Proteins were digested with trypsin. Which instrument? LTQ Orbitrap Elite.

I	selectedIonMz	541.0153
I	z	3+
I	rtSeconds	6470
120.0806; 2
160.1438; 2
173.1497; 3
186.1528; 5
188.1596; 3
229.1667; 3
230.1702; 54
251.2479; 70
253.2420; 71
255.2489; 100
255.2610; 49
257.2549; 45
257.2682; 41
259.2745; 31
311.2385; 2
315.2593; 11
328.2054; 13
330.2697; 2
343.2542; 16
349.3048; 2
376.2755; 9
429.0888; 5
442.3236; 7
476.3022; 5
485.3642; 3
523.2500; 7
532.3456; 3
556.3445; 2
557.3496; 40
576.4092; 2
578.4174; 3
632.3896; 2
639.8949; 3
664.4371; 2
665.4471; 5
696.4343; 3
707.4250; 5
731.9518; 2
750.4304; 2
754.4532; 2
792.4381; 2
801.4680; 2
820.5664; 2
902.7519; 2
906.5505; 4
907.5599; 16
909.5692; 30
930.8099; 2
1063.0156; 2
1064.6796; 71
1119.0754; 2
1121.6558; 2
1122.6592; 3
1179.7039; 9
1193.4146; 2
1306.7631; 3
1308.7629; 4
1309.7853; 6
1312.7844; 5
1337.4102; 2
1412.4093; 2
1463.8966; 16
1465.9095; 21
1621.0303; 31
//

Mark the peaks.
{"Imm-F": 120.0806, "tag ion": 230.1702, "a1": 315.2593, "b1": 343.2542, "y1": 376.2755, "b2": 442.3236, "b3": 557.3496, "y7^2": 639.8949, "b5": 801.4680, "y3": 820.5664, "y5": 1064.6796, "y6": 1179.7039, "precursor": 1621.0303}

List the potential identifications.
(tmt)-IVDPFSK(tmt)K(tmt), probability 95%

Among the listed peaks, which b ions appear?
b1, b2, b3 and b5.

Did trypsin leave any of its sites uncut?
Missed cleavages: 1; C-terminal to K7.